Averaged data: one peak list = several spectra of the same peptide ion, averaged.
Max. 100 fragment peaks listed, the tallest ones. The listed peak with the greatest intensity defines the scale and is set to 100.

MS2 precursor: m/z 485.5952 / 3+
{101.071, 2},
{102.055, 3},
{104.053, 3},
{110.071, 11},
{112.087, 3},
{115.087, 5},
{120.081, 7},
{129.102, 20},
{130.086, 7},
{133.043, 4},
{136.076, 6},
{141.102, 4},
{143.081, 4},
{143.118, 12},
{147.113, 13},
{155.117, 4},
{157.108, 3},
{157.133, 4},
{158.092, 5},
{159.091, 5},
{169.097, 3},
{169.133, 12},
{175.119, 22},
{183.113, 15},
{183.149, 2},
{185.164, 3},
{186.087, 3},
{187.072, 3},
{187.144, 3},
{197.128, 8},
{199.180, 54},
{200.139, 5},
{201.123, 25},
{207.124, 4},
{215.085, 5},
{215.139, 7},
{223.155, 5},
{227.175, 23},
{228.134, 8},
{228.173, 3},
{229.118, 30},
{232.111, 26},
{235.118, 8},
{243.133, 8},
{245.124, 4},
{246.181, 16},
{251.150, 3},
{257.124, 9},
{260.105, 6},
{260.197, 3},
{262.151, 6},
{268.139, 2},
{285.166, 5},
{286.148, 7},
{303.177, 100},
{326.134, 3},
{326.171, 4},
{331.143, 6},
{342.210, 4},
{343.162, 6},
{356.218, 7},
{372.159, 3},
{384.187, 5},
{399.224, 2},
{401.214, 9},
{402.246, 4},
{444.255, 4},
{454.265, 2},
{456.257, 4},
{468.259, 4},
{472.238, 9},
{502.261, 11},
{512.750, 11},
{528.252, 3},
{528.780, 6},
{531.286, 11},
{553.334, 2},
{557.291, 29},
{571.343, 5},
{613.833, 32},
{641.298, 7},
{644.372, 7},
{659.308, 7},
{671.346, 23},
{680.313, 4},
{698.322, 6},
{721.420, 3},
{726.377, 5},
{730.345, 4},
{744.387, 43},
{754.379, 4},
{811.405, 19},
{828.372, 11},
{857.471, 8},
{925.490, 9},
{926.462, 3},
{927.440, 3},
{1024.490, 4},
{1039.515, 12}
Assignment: IDLGLGRAPGSDQR
Estimated confidence: 0.99
Lower-ranked matches: -
Molecular formula: C60H103N21O21 | Calculated mass: 1453.7637 Da | Bond coverage: 9 of 13 | Protein match: Luciferase-like monooxygenase (yhbW, P0ADV5) | Position in protein: 106-119
Matched peaks: 101.07 -> imm Q; 112.09 -> imm R-NH3; 157.11 -> y1-H2O; 158.09 -> y1-NH3; 175.12 -> y1; 201.12 -> a2; 228.13 -> internal-GLG; 229.12 -> b2; 285.17 -> y2-H2O; 286.15 -> y2-NH3; 303.18 -> y2; 399.22 -> b4; 472.24 -> y9(2+); 528.78 -> y10(2+); 557.29 -> y11(2+); 613.83 -> y12(2+); 641.30 -> y6-H2O; 659.31 -> y6; 671.35 -> y13(2+); 730.35 -> y7

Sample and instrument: The sample material stems from Escherichia coli. Peptide fragmentation: HCD.